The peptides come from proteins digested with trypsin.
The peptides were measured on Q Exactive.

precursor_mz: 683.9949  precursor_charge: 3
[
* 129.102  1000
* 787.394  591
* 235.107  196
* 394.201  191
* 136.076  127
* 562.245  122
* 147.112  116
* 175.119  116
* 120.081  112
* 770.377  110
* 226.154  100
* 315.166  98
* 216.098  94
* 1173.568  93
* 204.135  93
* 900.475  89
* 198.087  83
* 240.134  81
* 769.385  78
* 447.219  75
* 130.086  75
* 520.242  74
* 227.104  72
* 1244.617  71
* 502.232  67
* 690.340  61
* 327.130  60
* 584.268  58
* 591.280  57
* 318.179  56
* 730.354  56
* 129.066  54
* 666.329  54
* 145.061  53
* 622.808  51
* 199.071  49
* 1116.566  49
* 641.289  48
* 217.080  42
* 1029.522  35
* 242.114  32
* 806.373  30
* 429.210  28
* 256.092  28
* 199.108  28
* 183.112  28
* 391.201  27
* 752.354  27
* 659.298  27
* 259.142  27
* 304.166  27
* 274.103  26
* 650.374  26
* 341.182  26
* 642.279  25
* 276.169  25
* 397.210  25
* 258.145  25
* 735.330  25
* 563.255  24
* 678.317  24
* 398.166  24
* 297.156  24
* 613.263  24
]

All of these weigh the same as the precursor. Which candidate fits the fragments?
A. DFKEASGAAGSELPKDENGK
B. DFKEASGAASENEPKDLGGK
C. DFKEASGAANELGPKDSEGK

DFKEASGAAGSELPKDENGK, choice A. b and y ions with a match: 21 for A, 12 for B and 12 for C.

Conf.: very strong
Fragment assignments: 129.102: y1-H2O | 787.394: y7 | 235.107: a2 | 394.201: y7 2+ | 562.245: y5 | 147.112: y1 | 120.081: immonium F | 770.377: y7-NH3 | 226.154: int. PK | 216.098: int. ASG | 1173.568: y11 | 204.135: y2 | 900.475: y8 | 198.087: int. ASG-H2O | 240.134: int. KE-H2O | 769.385: y7-H2O | 447.219: y4 | 130.086: y1-NH3 | 520.242: b4 | 1244.617: y12 | 502.232: b4-H2O | 690.340: y6 | 584.268: int. PKDEN | 591.280: b5 | 318.179: y3 | 730.354: y15 2+ | 129.066: int. GA | 145.061: int. SG | 622.808: y12 2+ | 199.071: int. SE-H2O | 1116.566: y10 | 641.289: int. PKDENG | 217.080: int. SE | 1029.522: y9 | 806.373: b8 | 429.210: y4-H2O | 256.092: int. GSE-H2O | 391.201: b3 | 274.103: int. GSE | 341.182: int. PKD | 276.169: int. FK | 258.145: int. KE | 735.330: b7 | 678.317: b6